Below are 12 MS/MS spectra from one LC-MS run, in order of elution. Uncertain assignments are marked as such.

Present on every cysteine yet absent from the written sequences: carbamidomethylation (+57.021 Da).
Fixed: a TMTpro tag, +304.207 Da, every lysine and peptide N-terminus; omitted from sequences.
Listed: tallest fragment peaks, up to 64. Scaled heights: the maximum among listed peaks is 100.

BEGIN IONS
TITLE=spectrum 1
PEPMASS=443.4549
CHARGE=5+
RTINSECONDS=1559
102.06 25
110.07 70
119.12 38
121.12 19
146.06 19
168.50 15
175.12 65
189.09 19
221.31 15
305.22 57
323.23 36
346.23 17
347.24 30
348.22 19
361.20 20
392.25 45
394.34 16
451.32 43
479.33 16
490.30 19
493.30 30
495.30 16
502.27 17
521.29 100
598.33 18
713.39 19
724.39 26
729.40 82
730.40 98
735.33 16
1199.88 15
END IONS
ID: unassigned

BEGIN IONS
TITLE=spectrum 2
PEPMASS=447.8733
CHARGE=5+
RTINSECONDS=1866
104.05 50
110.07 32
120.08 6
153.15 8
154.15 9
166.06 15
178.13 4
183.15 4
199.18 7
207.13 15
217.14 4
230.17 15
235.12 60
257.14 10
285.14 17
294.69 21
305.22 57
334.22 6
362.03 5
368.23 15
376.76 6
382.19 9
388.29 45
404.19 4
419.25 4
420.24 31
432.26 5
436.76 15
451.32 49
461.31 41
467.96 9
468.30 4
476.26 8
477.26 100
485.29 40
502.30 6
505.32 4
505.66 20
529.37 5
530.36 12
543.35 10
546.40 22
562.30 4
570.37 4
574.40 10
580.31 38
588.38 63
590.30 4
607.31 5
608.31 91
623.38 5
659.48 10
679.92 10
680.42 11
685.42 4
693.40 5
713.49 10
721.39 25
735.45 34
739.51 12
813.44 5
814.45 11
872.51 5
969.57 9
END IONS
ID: unassigned

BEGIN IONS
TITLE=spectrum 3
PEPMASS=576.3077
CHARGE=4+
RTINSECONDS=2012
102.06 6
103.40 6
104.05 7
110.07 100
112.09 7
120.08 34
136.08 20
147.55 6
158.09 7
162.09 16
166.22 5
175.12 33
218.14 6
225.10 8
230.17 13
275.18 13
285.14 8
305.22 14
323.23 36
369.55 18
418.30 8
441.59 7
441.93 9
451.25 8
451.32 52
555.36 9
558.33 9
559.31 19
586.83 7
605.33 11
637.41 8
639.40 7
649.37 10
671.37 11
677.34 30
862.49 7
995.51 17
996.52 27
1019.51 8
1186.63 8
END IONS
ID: no peptide assigned

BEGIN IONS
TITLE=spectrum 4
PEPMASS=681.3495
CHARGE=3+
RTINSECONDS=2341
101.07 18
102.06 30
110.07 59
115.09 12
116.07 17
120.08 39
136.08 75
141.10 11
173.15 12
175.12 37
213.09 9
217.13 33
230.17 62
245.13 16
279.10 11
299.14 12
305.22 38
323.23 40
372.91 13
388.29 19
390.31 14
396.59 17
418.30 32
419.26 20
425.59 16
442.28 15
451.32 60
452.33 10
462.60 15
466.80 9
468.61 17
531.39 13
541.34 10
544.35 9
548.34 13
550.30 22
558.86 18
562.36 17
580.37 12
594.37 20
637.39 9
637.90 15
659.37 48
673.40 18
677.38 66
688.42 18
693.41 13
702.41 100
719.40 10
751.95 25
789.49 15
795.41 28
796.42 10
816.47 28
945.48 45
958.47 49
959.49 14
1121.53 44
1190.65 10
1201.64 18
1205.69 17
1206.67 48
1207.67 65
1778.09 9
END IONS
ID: none found

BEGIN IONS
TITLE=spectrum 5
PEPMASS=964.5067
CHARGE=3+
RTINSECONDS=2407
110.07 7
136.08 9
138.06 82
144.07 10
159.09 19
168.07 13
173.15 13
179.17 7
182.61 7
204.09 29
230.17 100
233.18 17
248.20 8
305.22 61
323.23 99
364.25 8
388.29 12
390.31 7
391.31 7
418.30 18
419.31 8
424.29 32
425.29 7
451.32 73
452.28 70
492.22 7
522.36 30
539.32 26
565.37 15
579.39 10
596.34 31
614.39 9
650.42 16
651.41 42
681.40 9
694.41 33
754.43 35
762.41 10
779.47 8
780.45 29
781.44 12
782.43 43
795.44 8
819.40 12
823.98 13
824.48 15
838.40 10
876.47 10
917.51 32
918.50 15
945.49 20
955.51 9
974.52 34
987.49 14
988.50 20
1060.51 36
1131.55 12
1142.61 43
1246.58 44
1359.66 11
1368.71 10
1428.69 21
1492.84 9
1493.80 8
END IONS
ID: no confident match

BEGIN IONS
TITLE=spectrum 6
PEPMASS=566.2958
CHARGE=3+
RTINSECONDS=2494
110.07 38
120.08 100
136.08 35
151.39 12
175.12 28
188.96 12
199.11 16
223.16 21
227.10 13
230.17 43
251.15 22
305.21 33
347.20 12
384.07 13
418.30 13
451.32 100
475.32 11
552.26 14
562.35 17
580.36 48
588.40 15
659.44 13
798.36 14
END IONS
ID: not identified

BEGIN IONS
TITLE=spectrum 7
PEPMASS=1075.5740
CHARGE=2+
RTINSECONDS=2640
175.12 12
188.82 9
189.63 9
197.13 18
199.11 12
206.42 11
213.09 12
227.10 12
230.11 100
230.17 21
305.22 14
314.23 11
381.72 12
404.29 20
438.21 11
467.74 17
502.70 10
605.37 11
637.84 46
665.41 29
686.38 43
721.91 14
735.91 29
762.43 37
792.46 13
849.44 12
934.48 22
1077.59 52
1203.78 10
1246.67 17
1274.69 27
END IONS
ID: no peptide assigned

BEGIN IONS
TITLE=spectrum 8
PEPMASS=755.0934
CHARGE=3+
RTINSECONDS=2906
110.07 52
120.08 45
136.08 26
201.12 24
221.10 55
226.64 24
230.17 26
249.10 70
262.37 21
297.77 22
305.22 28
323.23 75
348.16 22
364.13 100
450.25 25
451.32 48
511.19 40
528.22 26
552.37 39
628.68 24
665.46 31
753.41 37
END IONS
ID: unknown

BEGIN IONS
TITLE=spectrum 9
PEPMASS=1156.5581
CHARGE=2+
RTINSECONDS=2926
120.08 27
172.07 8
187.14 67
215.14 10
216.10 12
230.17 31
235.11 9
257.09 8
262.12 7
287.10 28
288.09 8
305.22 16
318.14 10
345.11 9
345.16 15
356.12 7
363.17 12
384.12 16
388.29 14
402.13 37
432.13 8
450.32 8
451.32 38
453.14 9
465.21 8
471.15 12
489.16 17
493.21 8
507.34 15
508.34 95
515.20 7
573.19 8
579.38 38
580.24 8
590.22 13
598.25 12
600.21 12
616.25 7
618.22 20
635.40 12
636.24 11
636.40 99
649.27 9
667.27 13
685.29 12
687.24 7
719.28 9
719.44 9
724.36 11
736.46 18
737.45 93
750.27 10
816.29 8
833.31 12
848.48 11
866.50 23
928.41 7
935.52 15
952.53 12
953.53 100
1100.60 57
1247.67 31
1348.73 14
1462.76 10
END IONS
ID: EAMNTMMCSRCQGK, probability 0.40; else another sequence or form, probability 0.60
Ions assigned:
| m/z | ion |
|---|---|
| 636.40 | y3 |
| 508.34 | y2 |
| 451.32 | y1 |
| 305.22 | intact tag |
| 935.52 | y5-NH3 |
| 952.53 | y5 |

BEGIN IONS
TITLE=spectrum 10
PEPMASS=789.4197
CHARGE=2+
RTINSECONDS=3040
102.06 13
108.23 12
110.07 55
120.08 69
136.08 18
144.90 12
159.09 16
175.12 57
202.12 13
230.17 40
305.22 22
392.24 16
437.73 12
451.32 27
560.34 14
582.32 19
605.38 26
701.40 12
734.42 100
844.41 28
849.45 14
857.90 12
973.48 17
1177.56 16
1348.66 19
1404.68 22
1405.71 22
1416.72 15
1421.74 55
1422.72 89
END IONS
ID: GGYFDEFGIIR, probability 0.90
Ions assigned:
| m/z | ion |
|---|---|
| 734.42 | y6 |
| 120.08 | Imm-F |
| 175.12 | y1 |
| 844.41 | b5 |
| 605.38 | y5 |
| 305.22 | intact tag |
| 582.32 | b3 |
| 136.08 | Imm-Y |
| 1177.56 | b8 |
| 849.45 | y7 |
| 102.06 | Imm-E |

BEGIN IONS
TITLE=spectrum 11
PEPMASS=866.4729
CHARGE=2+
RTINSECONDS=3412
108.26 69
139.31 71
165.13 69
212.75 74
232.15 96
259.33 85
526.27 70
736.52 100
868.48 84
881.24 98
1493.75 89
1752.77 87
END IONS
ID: no confident match

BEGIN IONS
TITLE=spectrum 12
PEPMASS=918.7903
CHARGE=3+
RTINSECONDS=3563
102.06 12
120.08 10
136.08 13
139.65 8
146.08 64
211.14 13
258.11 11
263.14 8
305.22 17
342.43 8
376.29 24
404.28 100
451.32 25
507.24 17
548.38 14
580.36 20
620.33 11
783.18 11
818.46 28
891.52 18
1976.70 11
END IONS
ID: no reliable match

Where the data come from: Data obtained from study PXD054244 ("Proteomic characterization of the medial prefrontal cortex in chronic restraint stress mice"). organism=Mus musculus. Recorded for this sample: material: medial prefrontal cortex. enzyme=trypsin. MS used: Orbitrap Fusion Lumos.